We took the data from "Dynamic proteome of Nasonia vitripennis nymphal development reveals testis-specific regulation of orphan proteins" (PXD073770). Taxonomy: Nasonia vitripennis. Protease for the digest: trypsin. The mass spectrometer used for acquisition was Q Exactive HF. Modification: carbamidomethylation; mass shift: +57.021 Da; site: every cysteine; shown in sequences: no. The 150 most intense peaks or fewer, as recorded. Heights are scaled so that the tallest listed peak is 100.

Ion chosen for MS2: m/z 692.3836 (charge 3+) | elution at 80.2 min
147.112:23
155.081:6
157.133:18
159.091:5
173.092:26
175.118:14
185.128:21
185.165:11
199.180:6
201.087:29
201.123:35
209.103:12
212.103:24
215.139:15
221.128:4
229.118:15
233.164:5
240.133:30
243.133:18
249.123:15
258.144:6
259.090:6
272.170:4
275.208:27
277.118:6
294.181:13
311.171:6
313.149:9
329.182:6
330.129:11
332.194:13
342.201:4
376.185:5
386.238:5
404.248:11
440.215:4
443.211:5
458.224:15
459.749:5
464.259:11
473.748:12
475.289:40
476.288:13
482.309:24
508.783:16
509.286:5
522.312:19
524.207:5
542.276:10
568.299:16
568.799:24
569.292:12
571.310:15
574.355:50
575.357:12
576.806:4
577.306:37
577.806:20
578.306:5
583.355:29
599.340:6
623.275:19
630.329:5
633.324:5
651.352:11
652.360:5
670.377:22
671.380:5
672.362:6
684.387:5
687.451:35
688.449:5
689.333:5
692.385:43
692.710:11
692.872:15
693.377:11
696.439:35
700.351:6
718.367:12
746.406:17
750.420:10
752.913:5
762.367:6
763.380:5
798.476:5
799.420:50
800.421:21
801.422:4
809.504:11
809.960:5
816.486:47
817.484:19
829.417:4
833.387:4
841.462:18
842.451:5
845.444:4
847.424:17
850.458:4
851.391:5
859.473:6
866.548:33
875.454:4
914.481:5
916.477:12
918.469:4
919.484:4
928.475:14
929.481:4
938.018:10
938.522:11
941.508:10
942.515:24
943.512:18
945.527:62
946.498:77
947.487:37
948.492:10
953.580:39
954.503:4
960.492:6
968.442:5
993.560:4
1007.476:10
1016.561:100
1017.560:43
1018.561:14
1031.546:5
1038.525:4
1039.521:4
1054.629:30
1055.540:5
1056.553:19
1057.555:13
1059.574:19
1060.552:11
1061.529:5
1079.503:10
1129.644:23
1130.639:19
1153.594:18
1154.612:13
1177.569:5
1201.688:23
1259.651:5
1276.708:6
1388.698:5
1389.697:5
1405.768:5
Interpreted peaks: 147.112 [y1], 157.133 [int. LA-28], 173.092 [a2], 185.128 [int. LA], 201.087 [b2], 201.123 [int. VE-28], 215.139 [int. EL-28], 229.118 [int. VE], 240.133 [int. EK-18], 243.133 [int. EL], 249.123 [int. EF-28], 258.144 [int. EK], 259.090 [int. EE], 275.208 [y2], 277.118 [int. EF], 311.171 [b3-18], 329.182 [b3], 330.129 [int. AEE], 332.194 [int. FLA], 342.201 [int. ELV], 376.185 [int. VEF], 386.238 [y3-18], 404.248 [y3], 440.215 [b4-18], 443.211 [int. LAEE], 458.224 [b4], 464.259 [y8-18^2], 473.748 [b8^2], 475.289 [y4], 476.288 [y4+i], 508.783 [y9^2], 509.286 [y9^2+i], 571.310 [b5], 574.355 [y5], 575.357 [y5+i], 630.329 [b11^2], 670.377 [b6], 671.380 [b6+i], 687.451 [y6], 688.449 [y6+i], 752.913 [y13^2], 798.476 [y7-18], 799.420 [b7], 800.421 [b7+i], 801.422 [b7+2i], 816.486 [y7], 817.484 [y7+i], 928.475 [b8-18], 929.481 [b8-18+i], 938.018 [y16^2], 938.522 [y16^2+i], 945.527 [y8], 946.498 [b8], 1016.561 [y9], 1017.560 [y9+i], 1018.561 [y9+2i], 1059.574 [b9], 1129.644 [y10], 1130.639 [y10+i], 1259.651 [b11], 1276.708 [y11], 1388.698 [b12], 1389.697 [b12+i], 1405.768 [y12]
What it could be:
1. AEKELVEFLAEEIVAEKK (99%)
Modifications: none; Calculated monoisotopic mass: 2074.1198 Da; Precursor error: +4.4 ppm; Intensity explained: 54%; Bonds covered: 16 of 17; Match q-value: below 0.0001; Taxon: Nasonia vitripennis; Observed mass: 2074.129 Da